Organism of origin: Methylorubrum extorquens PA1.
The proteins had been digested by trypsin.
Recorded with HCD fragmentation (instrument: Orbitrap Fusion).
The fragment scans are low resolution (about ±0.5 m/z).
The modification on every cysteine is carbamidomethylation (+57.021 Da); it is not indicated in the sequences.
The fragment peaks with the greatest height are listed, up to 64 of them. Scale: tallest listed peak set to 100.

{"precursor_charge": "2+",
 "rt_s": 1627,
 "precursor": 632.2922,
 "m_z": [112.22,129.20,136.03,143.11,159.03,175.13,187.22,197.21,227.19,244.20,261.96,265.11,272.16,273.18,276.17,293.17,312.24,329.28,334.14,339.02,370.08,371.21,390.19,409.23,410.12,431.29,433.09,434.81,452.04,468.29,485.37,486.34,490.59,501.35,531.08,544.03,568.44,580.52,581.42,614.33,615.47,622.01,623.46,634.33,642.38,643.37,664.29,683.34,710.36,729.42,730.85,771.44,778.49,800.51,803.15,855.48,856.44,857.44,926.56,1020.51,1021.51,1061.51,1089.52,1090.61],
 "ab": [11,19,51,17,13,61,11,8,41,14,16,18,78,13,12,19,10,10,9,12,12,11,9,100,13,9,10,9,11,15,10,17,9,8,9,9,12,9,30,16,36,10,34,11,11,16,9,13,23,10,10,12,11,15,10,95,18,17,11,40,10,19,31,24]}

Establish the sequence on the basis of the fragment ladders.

The neutral mass of the precursor (m/z 632.2922, 2+) is 1262.570 Da.

Take water plus a proton (19.018) as the start and read the y series from the C-terminus:
y1 175.13: +156.11 = R
y3 409.23: +234.10 = a gap (could be A + Y, or F + S, or H + P, or M(+15.99) + S, in either order)
y5 581.42: +172.19 = a gap (could be A + T, or D + G, in either order)
y6 710.36: +128.94 = E
y7 857.44: +147.08 = F
y8 1020.51: +163.07 = Y
From the last y ion to the whole peptide (MH+): 243.07 = a gap (could be D + K/Q, or E + N, or G + W, or R + S, in either order)

b series | from N-terminus | start H+ (1.007):
b2 244.20: +243.19 = a gap (could be D + K/Q, or E + N, or G + W, or R + S, in either order)
b(n) 683.34: +439.14 = a stretch of undetermined residues
b(n) 855.48: +172.14 = a gap (could be A + T, or D + G, in either order)
b(n) 926.56: +71.08 = A
b(n) 1089.52: +162.96 = Y
Mass difference, last b ion to MH+ minus H2O: 156.05 = R

So far the sequence reads [243.19]YFE[172.14]AYR, with masses in place of the unread parts.

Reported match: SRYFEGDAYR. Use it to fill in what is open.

- SR: calculated 243.133, observed 243.19
- GD: calculated 172.048, observed 172.14
Peptide mass: 1262.568 Da (calculated).

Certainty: very strong, 99%
Fragment ions:
* 175.13 = y1
* 409.23 = y3
* 581.42 = y5
* 710.36 = y6
* 857.44 = y7
* 1020.51 = y8
* 244.20 = b2
* 683.34 = b5
* 855.48 = b7
* 926.56 = b8
* 1089.52 = b9
* 227.19 = b2-NH3
* 390.19 = b3-NH3
* 1061.51 = a9
* 623.46 = precursor-H2O 2+
* 136.03 = imm(Y)
* 410.12 = y3 iso1
* 856.44 = b7 iso1
* 1021.51 = y8 iso1
* 1090.61 = b9 iso1